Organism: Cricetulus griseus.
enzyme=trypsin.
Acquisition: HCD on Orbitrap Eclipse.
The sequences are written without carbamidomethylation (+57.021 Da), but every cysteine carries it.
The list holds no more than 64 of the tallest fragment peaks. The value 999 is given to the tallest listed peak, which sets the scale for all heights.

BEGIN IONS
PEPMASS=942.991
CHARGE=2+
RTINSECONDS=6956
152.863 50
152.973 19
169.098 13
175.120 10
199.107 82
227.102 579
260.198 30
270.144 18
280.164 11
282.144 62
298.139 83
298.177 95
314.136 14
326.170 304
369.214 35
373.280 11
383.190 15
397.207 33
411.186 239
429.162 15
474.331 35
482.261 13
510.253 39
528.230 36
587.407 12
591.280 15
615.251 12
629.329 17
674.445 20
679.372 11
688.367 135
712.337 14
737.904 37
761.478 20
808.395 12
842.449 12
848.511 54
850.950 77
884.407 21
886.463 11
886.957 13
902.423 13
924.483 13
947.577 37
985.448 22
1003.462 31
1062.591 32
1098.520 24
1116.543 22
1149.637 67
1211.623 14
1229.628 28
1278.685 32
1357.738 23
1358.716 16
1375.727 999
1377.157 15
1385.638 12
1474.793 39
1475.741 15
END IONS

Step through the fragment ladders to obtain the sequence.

Charge 2+ and m/z 942.991 put the neutral mass of the precursor at 1883.967 Da.

y ions in order from the C-terminus, measured from water plus a proton (19.018):
y2 260.198: +241.180 = perhaps K + L/I (order unknown)
y3 373.280: +113.082 = L/I
y4 474.331: +101.051 = T
y5 587.407: +113.076 = L/I
y6 674.445: +87.038 = S
y7 761.478: +87.033 = S
y8 848.511: +87.033 = S
y9 947.577: +99.066 = V
y10 1062.591: +115.014 = D
y11 1149.637: +87.046 = S
y12 1278.685: +129.048 = E
y13 1375.727: +97.042 = P
y14 1474.793: +99.066 = V
The gap from the last y ion to the whole peptide (MH+) is 410.18, which corresponds to a gap that this step does not resolve

Take a proton (1.007) as the start and read the b series from the N-terminus:
b(n) 282.144: +281.137 = a gap that this step does not resolve
b(n) 411.186: +129.042 = E
b(n) 510.253: +99.067 = V

Sequence with mass gaps: (281.137 Da)EVPESDVSSSLTL(241.180 Da). Each L may be isoleucine.

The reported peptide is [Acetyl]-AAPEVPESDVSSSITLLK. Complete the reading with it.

[Acetyl]-AAP accounts for the 281.137 gap (calc. 281.138).
LK accounts for the 241.180 gap (calc. 241.179).
Its calculated mass is 1883.973 Da, and the precursor gives 1883.967.

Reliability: high, 99%
Fragment ions:
mz,ion
169.098,internal AP
199.107,internal PE-CO
227.102,internal PE
260.198,y2
282.144,b3
298.139,internal APE
314.136,internal PES
326.170,internal PEV
373.280,y3
383.190,a4
397.207,internal APEV
411.186,b4
429.162,internal PESD
474.331,y4
482.261,a5
510.253,b5
528.230,internal PESDV
587.407,y5
674.445,y6
679.372,y13-H2O++
688.367,y13++
737.904,y14++
761.478,y7
842.449,y16-NH3++
848.511,y8
850.950,y16++
886.463,y17++
886.957,y17++ isotope
947.577,y9
1062.591,y10
1149.637,y11
1278.685,y12
1357.738,y13-H2O
1358.716,y13-NH3
1375.727,y13
1474.793,y14